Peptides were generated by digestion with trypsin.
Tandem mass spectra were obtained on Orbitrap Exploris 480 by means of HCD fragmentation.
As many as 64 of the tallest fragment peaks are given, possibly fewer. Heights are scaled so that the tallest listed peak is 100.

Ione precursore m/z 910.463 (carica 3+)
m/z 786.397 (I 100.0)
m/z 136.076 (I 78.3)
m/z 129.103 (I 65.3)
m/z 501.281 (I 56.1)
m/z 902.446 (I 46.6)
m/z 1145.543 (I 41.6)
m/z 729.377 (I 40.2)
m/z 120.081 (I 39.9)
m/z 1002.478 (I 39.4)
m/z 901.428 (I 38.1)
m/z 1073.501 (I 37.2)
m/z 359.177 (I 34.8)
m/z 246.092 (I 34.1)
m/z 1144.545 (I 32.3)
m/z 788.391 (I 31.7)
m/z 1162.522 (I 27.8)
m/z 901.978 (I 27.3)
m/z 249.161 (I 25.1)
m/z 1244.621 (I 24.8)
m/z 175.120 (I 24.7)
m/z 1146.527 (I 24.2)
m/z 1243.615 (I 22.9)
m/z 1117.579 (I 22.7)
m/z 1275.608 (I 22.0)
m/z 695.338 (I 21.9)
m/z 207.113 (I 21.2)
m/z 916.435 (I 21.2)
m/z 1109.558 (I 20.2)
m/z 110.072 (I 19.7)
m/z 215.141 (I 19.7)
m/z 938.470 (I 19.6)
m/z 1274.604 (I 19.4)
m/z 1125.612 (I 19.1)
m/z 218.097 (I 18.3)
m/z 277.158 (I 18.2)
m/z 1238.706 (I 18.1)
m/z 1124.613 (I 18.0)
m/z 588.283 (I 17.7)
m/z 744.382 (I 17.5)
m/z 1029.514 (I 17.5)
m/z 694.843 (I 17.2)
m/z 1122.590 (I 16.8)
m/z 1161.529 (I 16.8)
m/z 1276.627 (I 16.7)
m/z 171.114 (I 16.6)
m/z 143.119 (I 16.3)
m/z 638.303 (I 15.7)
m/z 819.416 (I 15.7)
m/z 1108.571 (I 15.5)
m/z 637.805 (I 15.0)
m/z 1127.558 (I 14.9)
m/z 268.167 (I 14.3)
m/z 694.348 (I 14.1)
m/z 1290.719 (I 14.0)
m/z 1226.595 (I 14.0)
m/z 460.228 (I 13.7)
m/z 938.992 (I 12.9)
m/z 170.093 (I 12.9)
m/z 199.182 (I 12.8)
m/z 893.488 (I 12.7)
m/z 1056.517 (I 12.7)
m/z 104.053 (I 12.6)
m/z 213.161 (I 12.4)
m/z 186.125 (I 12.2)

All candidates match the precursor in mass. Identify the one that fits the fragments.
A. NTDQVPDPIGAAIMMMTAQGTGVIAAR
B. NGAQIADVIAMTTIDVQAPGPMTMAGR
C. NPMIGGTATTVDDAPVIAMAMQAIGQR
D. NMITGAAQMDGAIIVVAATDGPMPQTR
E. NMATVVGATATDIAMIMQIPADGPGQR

It's D: NMITGAAQMDGAIIVVAATDGPMPQTR. b and y ions matched in the spectrum: 1 for A, 1 for B, 2 for C, 14 for D and 3 for E.

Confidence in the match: 0.99
Marked peaks: [(104.053, "M immonium"), (175.120, "y1"), (218.097, "a2"), (246.092, "b2"), (359.177, "b3"), (460.228, "b4"), (501.281, "y4"), (588.283, "b6"), (729.377, "y6"), (786.397, "y7"), (901.428, "y8"), (1002.478, "y9"), (1073.501, "y10"), (1144.545, "y11"), (1145.543, "y11+i"), (1226.595, "y12-17"), (1243.615, "y12"), (1244.621, "y12+i"), (1274.604, "b13"), (1275.608, "b13+i")]